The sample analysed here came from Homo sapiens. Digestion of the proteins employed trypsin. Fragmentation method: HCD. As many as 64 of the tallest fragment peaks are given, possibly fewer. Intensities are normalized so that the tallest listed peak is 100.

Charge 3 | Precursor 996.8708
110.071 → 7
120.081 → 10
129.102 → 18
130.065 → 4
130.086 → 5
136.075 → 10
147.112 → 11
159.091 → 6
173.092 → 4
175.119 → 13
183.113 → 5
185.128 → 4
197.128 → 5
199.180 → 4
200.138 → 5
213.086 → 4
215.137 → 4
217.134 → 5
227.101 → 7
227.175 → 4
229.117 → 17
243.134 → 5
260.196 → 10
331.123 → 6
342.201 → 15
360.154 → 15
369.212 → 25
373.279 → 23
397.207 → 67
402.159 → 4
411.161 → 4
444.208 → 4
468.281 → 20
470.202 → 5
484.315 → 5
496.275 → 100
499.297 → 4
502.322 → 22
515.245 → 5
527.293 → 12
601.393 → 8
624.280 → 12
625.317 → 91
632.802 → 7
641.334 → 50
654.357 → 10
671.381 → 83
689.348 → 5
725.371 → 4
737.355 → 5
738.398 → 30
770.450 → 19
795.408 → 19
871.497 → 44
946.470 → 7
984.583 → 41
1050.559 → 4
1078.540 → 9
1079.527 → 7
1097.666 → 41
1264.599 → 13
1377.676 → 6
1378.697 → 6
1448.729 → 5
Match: RIQENPGPWGELATDNIILTVPTANLR [near certain, 99%]
Calculated mass: 2987.5829 Da
Precursor mass error: +2.6 ppm
Explained intensity: 47%
Backbone bonds with an ion: 13 of 26
Source protein: TRPM8 channel-associated factor 1 (TCAF1, Q9Y4C2)
Residues: 653-679
Protein's organism: Homo sapiens
Precursor neutral mass: 2987.591 Da
Order not fixed by the main ion series: R1-E4, P6-G7, P8-W9, G10-E11, T14-I17, P22-L26
Ions assigned:
110.071 → 7 [?]
120.081 → 10 [?]
129.102 → 18 [?]
130.065 → 4 [?]
130.086 → 5 [?]
136.075 → 10 [?]
147.112 → 11 [?]
159.091 → 6 [imm. W]
173.092 → 4 [int(AT)]
175.119 → 13 [y(1)]
183.113 → 5 [?]
185.128 → 4 [int(LA)]
197.128 → 5 [int(VP)]
199.180 → 4 [int(II-28)]
200.138 → 5 [?]
213.086 → 4 [?]
215.137 → 4 [int(LT)]
217.134 → 5 [?]
227.101 → 7 [?]
227.175 → 4 [int(II)]
229.117 → 17 [?]
243.134 → 5 [int(EL)]
260.196 → 10 [?]
331.123 → 6 [int(TDN)]
342.201 → 15 [?]
360.154 → 15 [?]
369.212 → 25 [int(VPTA)]
373.279 → 23 [?]
397.207 → 67 [?]
402.159 → 4 [int(ATDN)]
411.161 → 4 [?]
444.208 → 4 [int(TDNI)]
468.281 → 20 [?]
470.202 → 5 [int(PWGE)]
484.315 → 5 [?]
496.275 → 100 [?]
499.297 → 4 [a(4)]
502.322 → 22 [?]
515.245 → 5 [?]
527.293 → 12 [b(4)]
601.393 → 8 [?]
624.280 → 12 [int(PGPWGE)]
625.317 → 91 [?]
632.802 → 7 [b(11)^2+]
641.334 → 50 [b(5)]
654.357 → 10 [y(6)-17]
671.381 → 83 [y(6)]
689.348 → 5 [b(12)^2+]
725.371 → 4 [?]
737.355 → 5 [?]
738.398 → 30 [?]
770.450 → 19 [y(7)]
795.408 → 19 [b(7)]
871.497 → 44 [y(8)]
946.470 → 7 [b(17)^2+]
984.583 → 41 [y(9)]
1050.559 → 4 [?]
1078.540 → 9 [b(9)]
1079.527 → 7 [?]
1097.666 → 41 [y(10)]
1264.599 → 13 [b(11)]
1377.676 → 6 [b(12)]
1378.697 → 6 [?]
1448.729 → 5 [b(13)]